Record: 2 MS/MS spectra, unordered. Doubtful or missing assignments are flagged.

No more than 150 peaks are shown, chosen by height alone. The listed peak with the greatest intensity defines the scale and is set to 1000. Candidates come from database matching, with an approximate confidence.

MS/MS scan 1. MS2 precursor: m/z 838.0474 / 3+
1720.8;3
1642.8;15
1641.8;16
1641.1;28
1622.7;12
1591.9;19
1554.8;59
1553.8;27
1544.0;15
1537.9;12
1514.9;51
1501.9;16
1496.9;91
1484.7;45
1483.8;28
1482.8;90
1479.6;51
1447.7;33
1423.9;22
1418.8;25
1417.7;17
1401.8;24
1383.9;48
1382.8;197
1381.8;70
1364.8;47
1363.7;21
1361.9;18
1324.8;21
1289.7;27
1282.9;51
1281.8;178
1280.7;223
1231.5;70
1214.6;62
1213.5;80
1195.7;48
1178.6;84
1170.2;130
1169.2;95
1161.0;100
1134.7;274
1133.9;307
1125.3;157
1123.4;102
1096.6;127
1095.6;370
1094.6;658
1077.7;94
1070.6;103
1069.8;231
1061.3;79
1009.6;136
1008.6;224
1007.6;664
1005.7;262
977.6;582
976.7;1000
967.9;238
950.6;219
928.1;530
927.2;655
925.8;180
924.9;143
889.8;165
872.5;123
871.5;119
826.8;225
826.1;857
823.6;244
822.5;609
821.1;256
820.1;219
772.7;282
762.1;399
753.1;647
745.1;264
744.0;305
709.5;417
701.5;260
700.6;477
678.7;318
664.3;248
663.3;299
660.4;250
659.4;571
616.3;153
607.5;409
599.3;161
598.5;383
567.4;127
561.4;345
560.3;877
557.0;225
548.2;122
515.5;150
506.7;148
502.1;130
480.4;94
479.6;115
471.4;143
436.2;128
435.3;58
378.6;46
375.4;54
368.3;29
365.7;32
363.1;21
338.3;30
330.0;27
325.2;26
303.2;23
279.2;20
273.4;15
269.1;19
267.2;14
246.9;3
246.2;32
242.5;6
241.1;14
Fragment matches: 246.2: y2; 375.4: y3; 436.2: b7(2+); 515.5: b9(2+) or b14-H2O(3+); 548.2: y11(2+) or b4; 560.3: y6; 561.4: y6 iso1; 607.5: b11-H2O(2+); 616.3: b11(2+); 659.4: y7; 660.4: y7 iso1; 663.3: b5; 709.5: b12(2+); 744.0: b13-H2O(2+); 753.1: b13(2+); 762.1: y21(3+); 822.5: y8; 823.6: y8 iso1; 871.5: b7; 889.8: y17(2+); 925.8: y18(2+); 927.2: b16(2+); 976.7: b17(2+); 1005.7: b18(2+); 1069.8: b20(2+); 1125.3: b21-H2O(2+); 1133.9: b21(2+); 1213.5: b11-H2O; 1214.6: b11-H2O iso1; 1231.5: b11; 1382.8: y13; 1383.9: y13 iso1; 1417.7: b12; 1554.8: y15; 1641.8: y16; 1642.8: y16 iso1
Interpretation: NNYRN(+0.98)AHSATTWSGQ(+0.98)YVGGAEAR, 35%; else NN(+0.98)YRNAHSATTWSGQ(+0.98)YVGGAEAR, 15%; else NN(+0.98)YRN(+0.98)AHSATTWSGQYVGGAEAR, 10%; else N(+0.98)NYRNAHSATTWSGQ(+0.98)YVGGAEAR, 10%
Neutral mass: 2511.120 Da

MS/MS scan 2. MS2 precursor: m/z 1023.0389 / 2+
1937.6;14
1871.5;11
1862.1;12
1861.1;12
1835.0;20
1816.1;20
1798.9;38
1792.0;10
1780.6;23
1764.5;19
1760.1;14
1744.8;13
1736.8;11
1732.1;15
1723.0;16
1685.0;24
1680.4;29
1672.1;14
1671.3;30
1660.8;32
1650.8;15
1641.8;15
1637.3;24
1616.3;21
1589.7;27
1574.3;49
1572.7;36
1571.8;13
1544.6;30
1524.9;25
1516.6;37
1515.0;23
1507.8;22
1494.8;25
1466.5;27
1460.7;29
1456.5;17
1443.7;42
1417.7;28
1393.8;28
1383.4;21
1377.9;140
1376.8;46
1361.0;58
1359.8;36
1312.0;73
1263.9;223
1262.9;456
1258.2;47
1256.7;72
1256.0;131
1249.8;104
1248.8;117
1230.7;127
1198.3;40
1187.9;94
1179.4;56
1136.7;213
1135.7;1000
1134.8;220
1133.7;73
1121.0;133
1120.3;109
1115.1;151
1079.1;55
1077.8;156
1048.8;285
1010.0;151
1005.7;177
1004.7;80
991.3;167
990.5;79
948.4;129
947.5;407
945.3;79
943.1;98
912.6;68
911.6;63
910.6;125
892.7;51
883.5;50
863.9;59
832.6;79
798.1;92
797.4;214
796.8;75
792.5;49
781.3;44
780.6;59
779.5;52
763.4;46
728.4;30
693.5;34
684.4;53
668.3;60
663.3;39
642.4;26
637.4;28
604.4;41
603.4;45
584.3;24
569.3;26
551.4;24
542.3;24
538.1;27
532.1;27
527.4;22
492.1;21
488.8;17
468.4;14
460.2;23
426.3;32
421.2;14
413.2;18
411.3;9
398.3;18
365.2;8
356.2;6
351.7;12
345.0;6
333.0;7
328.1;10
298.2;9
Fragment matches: 603.4: y5; 797.4: y7 or b7; 892.7: b8-H2O; 910.6: b8; 911.6: b8 iso1; 990.5: b9-NH3; 1135.7: y10; 1136.7: y10 iso1; 1230.7: b11-H2O or y11-H2O; 1248.8: y11 or b11; 1359.8: y12-H2O; 1377.9: y12; 1660.8: b15; 1835.0: y16
Interpretation: IPLSQEEIPLQGHAFEAR(+10.01), 99%
Share of listed intensity explained: 27%
Neutral mass: 2044.063 Da

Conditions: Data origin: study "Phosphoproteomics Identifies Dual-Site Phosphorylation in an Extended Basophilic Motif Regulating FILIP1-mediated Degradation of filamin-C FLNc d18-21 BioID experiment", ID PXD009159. Biological source: Mus musculus. Sample conditions: strain: C2; material: myotubes; treatment: electrical pulse stimulation 4 h; time: differentiation day 4; extract: streptavidin pull-down of biotinylated proteins; mixed conditions: BirA* control, BirA*-FLNc d18-21 with biotin, BirA*-FLNc d18-21 without biotin. Protease: trypsin. The measurements were made on LTQ Orbitrap Elite. The fragment scans are low resolution (about ±0.5 m/z).